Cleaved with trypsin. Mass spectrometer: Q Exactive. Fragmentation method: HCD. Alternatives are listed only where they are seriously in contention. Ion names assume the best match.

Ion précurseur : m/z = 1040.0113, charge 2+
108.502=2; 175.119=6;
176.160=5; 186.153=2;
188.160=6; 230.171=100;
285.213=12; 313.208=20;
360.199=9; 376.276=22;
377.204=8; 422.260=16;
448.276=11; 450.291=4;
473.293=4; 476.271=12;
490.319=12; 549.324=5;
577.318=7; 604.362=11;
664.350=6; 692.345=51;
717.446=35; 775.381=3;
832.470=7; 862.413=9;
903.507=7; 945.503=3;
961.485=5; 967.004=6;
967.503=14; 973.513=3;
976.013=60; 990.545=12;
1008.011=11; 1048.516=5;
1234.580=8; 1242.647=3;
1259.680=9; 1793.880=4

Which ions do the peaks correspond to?
376.276 → y1
490.319 → y2
604.362 → y3
717.446 → y4
832.470 → y5
903.507 → y6
990.545 → y7
377.204 → b1
473.293 → y2-NH3
973.513 → y7-NH3
1259.680 → y10-CH4SO
476.271 → b2-CH4SO
577.318 → b3-CH4SO
692.345 → b4-CH4SO
1008.011 → parent-CH4SO++
230.171 → cleaved tag

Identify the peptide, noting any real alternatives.
(+229.16)-M(+15.99)YTDM(+15.99)SVSADLNNK(+229.16)
Confidence in the match: 0.99
Other possibilities: -

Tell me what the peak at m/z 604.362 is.
The peak at m/z 604.362 comes from y3, that is, the last 3 residues (NNK), charge 1+.

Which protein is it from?
Cullin-2 (Cul2, Q9D4H8), residues 476 to 489.

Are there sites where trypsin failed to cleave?
The peptide contains none.

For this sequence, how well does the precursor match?
With a calculated m/z of 1040.0106, the error comes to +0.7 ppm.